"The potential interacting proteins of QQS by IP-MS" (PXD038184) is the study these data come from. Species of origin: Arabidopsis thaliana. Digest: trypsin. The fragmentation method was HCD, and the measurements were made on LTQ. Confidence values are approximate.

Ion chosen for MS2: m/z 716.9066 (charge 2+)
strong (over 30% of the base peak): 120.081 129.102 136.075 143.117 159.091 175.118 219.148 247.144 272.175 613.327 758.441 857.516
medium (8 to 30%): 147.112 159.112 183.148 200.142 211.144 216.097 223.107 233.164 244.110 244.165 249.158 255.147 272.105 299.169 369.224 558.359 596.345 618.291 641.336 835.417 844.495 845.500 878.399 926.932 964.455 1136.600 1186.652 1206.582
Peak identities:
120.081,imm F
129.102,y1-H2O
147.112,y1
219.148,a2
247.144,b2
299.169,internal-GLQ
558.359,y5
758.441,y7
857.516,y8
1186.652,y11
What it could be:
- VFTDIVAEGLQIK - strong
Elemental formula: C66H109N15O20
Calculated monoisotopic mass: 1431.7973 Da
Precursor mass error: +0.9 ppm
Bond coverage: 5 of 12
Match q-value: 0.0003
Measured neutral mass: 1431.799 Da